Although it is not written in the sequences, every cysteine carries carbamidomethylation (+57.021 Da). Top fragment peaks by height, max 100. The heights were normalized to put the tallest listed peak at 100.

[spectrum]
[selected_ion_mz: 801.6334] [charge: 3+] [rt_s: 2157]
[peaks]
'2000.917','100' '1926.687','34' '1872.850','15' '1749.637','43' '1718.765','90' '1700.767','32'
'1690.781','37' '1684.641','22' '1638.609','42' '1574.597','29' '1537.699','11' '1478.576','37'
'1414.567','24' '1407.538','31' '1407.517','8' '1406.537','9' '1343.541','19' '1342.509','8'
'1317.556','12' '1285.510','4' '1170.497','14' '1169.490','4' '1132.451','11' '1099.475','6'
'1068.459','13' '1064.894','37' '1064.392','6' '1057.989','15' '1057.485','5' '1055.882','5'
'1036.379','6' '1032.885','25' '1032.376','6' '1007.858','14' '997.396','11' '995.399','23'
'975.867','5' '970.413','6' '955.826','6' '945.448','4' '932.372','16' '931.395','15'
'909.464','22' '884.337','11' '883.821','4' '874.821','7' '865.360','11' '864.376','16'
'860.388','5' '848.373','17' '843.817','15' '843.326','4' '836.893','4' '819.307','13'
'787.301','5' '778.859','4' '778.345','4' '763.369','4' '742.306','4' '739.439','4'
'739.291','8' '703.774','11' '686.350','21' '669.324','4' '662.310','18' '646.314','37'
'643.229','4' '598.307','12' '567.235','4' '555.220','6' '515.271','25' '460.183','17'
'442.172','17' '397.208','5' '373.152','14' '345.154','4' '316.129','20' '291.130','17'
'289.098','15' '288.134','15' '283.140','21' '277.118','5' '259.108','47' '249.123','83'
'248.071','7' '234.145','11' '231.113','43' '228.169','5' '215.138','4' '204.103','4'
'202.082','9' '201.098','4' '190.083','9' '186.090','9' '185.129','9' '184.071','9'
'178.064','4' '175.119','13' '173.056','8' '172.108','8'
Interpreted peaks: 175.119 [y1]; 184.071 [int GGS-H2O]; 202.082 [int GGS]; 249.123 [a2]; 259.108 [b2-H2O]; 277.118 [b2]; 289.098 [int CAG]; 316.129 [b3-H2O]; 373.152 [b4-H2O]; 460.183 [b5-H2O]; 515.271 [y4]; 646.314 [y5]; 703.774 [y12^2]; 739.291 [y13^2]; 819.307 [y14^2]; 848.373 [y7]; 874.821 [y15-NH3^2]; 995.399 [y8]; 1285.510 [y11-CH4SO]; 1406.537 [y12]
Proposed sequence: EFGGSCQCAGGCHM(+15.99)SDMGPWR
Match probability: 90%
Competing matches: EFGGSCQCAGGCHMSDM(+15.99)GPWR (10%)
Error: +1.2 ppm; Cleavages seen: 9 of 20; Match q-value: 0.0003; Protein match: CRAL-TRIO domain-containing protein (SMACR_03703, A0A8S9A4I2); Residues: 261-281; Organism: Sordaria macrospora; Observed mass: 2401.878 Da; Order taken from the database: E1-F2, G3-Q7, G10-H13, S15-D16, G18-W20

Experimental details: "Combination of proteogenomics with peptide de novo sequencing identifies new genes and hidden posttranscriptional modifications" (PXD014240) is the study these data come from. Taxon: Sordaria macrospora. The sample: strain: R19027 (wild type); genotype: wild type; genome: PRJNA391581; material: mycelium; time: 7 days; medium: BMM liquid medium; method: trypsin digestion, pH 8. Enzyme used for proteolysis: trypsin.